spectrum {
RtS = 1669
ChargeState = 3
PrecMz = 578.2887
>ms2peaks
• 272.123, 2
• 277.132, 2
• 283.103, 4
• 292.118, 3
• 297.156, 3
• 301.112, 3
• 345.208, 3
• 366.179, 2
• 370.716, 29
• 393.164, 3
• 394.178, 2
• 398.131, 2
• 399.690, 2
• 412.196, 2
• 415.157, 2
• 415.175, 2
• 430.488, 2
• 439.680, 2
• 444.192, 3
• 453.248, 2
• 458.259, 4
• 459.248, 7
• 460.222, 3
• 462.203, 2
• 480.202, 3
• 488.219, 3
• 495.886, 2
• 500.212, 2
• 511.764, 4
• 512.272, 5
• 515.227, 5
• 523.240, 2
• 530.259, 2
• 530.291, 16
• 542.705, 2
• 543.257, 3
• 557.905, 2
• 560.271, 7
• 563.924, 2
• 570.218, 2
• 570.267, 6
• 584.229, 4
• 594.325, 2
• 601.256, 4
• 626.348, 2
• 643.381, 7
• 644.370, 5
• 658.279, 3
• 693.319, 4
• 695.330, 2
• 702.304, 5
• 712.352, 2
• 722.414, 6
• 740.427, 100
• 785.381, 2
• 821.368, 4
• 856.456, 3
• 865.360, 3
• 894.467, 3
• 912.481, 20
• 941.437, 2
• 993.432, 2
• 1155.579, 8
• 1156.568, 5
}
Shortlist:
- GAYTSVNQGDPLANTPK (prob. 99%)
PTMs: none | Formula: C74H117N21O27 | Calculated monoisotopic mass: 1731.8428 Da | Error: +0.9 ppm | Intensity explained: 62% | Cleavages seen: 8 of 16 | Protein match: TonB-dependent receptor (CCNA_00028, A0A0H3C5S7) | Protein's organism: Caulobacter vibrioides | Neutral mass: 1731.844 Da
Labelled peaks: internal QGD = 301.11, y3 = 345.21, y7++ = 370.72, internal NQGD = 415.16, y4 = 459.25, b5-H2O = 462.20, b5 = 480.20, y10-H2O++ = 511.76, y5 = 530.29, internal PLANTP = 594.33, y6-NH3 = 626.35, y6 = 643.38, b7 = 693.32, y14-H2O++ = 712.35, y7-H2O = 722.41, y7 = 740.43, b8 = 821.37, y9-H2O = 894.47, y9 = 912.48, b10 = 993.43

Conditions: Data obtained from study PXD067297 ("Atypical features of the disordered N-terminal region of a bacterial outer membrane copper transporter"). Sample organism: Caulobacter vibrioides NA1000. Experimental condition: strain: NA1000; medium: PYE. Cleavage enzyme: trypsin. MS/MS acquired on timsTOF Pro.